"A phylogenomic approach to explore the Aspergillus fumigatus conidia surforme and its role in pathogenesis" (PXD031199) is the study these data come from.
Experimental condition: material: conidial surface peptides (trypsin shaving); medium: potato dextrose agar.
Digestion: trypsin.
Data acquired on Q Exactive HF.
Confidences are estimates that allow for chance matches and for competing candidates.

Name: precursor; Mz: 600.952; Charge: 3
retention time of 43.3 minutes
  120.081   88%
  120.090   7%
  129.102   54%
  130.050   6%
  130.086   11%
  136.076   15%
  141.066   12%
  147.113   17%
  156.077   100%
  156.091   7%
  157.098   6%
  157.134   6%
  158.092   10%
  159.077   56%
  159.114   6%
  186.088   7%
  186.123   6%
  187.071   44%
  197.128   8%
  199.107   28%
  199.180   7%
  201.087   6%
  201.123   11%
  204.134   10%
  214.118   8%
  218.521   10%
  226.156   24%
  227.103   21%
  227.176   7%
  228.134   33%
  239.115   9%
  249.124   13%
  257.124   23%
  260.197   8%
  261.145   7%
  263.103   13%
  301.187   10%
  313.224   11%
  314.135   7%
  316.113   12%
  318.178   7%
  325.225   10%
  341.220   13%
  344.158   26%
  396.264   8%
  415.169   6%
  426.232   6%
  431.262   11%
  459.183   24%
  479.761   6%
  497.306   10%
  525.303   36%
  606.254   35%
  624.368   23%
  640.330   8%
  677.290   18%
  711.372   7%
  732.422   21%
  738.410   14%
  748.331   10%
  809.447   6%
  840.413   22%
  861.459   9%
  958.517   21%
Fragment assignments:
- 156.08: y1
- 257.12: y2
- 344.16: y3
- 459.18: y4
- 606.25: y5
- 677.29: y6
- 748.33: y7
- 187.07: b2
- 316.11: b3
- 640.33: b6
- 711.37: b7
- 840.41: b8
- 239.12: y2-H2O
- 159.08: a2
- 158.09: internal NA-CO
- 186.09: internal NA
- 186.12: internal VN-CO
- 199.11: internal EP-CO
- 201.09: internal AE
- 214.12: internal VN
- 226.16: internal PK
- 227.10: internal EP
- 263.10: internal FD
- 325.23: internal PKV
- 426.23: internal AEPK
- 525.30: internal PKVAE
- 624.37: internal PKVAEV
- 120.08: imm F
Best match: DAEPKVAEVNAAFDSTH
Est. probability: 99%
Lower-ranked matches: none found
Molecular formula: C77H117N21O29 | Calculated mass: 1799.8326 Da | Protein match: Hydrophobic surface binding protein A-domain-containing protein (ALT_0314, A0AAN6BRX2) | Termini: one end was not made by the enzyme | Residues the ladder does not order: D1-A2, P4-V6, V9-N10